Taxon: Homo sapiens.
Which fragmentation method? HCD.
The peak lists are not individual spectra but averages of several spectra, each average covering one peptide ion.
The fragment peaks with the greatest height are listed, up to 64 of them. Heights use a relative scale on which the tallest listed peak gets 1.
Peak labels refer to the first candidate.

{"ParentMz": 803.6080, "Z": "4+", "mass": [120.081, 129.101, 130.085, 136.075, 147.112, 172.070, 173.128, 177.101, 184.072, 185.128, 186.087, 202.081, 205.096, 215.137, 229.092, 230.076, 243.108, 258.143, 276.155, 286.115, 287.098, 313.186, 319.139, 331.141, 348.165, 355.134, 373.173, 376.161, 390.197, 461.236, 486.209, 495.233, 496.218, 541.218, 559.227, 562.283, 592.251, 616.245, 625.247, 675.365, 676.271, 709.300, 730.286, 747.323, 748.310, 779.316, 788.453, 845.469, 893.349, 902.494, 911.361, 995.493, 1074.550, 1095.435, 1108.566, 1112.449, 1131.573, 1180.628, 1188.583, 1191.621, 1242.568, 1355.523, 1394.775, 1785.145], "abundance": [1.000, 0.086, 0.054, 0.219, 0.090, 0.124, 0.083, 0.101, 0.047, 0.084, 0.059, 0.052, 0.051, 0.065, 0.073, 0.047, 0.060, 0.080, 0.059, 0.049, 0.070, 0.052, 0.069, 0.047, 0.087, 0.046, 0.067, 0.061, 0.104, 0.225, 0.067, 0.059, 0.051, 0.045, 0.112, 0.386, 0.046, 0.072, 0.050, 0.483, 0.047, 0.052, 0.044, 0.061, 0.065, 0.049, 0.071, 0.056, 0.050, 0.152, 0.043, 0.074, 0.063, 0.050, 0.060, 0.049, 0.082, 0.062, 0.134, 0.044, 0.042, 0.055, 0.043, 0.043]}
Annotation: 120.081 Imm-F | 129.101 y1-H2O | 130.085 y1-NH3 | 136.075 Imm-Y | 147.112 y1 | 172.070 b3 | 177.101 internal-GF-CO | 184.072 internal-GGS-H2O | 186.087 internal-AN | 202.081 internal-GGS | 205.096 internal-GF | 215.137 internal-LT | 230.076 internal-GGD | 243.108 internal-GGGA | 258.143 y2-H2O | 276.155 y2 | 287.098 internal-GGGD | 319.139 internal-GGGF | 355.134 b6-H2O | 373.173 y3-NH3 | 390.197 y3 | 461.236 y4 | 559.227 b8-H2O | 562.283 y5 | 616.245 b9-H2O | 675.365 y6 | 730.286 b11-H2O | 748.310 b11 | 788.453 y7 | 845.469 y8 | 893.349 b12-H2O | 902.494 y9 | 911.361 b12 | 1074.550 y11 | 1112.449 b15 | 1131.573 y12 | 1188.583 y13 | 1242.568 y14-NH3 | 1355.523 b18-H2O
Assignment: GGGSGGGFGGGYGSGFGGFGGFGGGAGGGDGGILTANEK
Estimated probability: 0.90
Chemical formula: C138H195N41O49
Share of listed intensity explained: 77%
Taxon: Homo sapiens